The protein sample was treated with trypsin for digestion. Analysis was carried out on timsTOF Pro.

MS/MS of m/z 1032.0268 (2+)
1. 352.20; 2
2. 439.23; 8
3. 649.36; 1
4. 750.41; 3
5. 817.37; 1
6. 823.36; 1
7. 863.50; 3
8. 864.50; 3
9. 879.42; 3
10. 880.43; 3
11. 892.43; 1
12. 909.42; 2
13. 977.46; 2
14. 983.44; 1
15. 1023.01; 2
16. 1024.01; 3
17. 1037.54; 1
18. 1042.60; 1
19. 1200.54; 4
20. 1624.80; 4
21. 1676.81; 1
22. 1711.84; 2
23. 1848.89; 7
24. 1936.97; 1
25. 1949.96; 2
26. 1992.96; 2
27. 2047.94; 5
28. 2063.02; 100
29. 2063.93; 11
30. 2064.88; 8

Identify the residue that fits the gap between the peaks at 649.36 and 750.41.
Here the gap is 101.05, a match for threonine (T) with its residue mass of 101.05.

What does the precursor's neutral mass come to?
2062.039 Da = 2 × (m/z − 1.00728).

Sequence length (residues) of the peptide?
Number of residues: 18.

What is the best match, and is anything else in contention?
ITHSPLTIC(+71.04)FPEYTGANK - near certain

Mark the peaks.
- b3, 352.20
- b4, 439.23
- b6, 649.36
- b7, 750.41
- b8, 863.50
- b8 iso1, 864.50
- y8, 879.42
- y8 iso1, 880.43
- prec-H2O++, 1023.01
- b9, 1037.54
- y10, 1200.54
- y14, 1624.80
- y15, 1711.84
- y16, 1848.89
- y17, 1949.96
- prec, 2063.02

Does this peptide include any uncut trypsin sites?
No site was missed.

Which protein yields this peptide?
Guanine nucleotide-binding protein G(i) subunit alpha-2 (GNAI2, P04899), residues 279 to 296.

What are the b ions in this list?
b3, b4, b6, b7, b8 and b9.

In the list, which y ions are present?
y8, y10, y14, y15, y16 and y17.